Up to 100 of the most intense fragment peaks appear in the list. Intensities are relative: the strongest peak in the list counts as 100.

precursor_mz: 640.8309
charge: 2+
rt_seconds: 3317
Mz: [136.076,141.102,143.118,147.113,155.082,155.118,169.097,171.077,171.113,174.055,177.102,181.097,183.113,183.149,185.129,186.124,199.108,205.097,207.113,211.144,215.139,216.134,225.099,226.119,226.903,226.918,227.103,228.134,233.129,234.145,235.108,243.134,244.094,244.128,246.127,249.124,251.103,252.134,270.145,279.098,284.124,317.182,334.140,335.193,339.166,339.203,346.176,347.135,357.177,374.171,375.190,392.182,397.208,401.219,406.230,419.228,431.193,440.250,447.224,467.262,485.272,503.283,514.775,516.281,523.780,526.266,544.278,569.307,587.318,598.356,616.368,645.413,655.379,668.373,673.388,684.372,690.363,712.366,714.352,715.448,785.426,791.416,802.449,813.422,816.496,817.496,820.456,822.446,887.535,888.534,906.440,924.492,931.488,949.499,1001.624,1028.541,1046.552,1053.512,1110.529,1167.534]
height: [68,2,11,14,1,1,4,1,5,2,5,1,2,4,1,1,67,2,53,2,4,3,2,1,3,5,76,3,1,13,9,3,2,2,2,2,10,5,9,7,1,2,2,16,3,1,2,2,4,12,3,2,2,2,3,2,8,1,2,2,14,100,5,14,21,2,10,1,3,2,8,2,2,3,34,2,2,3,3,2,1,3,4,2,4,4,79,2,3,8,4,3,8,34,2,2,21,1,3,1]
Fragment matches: 147.113 y1 | 234.145 y2 | 335.193 y3 | 406.230 y4 | 503.283 y5 | 616.368 y6 | 673.388 y7 | 820.456 y8 | 949.499 y9 | 1046.552 y10 | 523.780 y10++ | 235.108 b2 | 216.134 y2-H2O | 317.182 y3-H2O | 485.272 y5-H2O | 598.356 y6-H2O | 655.379 y7-H2O | 802.449 y8-H2O | 931.488 y9-H2O | 1028.541 y10-H2O | 514.775 y10-H2O++ | 207.113 a2 | 141.102 PA-CO internal | 143.118 GL-CO internal | 169.097 PA internal | 171.113 GL internal | 177.102 FG-CO internal | 183.149 LP-CO internal | 199.108 PE-CO internal | 205.097 FG internal | 211.144 LP internal | 227.103 PE internal | 252.134 PAT-H2O internal | 270.145 PAT internal | 334.140 EFG internal | 339.203 GLPA internal | 357.177 PATS internal | 374.171 PEF internal | 431.193 PEFG internal | 447.224 EFGL internal | 544.278 PEFGL internal | 136.076 Y immonium
Potential peptides:
  AYPEFGLPATSK, 99%
Formula: C60H89N13O18
Calculated mass: 1279.6449 Da
Precursor error: +1.9 ppm
Intensity explained: 82%
Bond coverage: 10 of 11
Cleavage: one end was not made by the enzyme
Residues the ladder does not order: A1-Y2

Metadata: Digestion: trypsin. How were the spectra acquired? On Orbitrap Exploris 480, using HCD.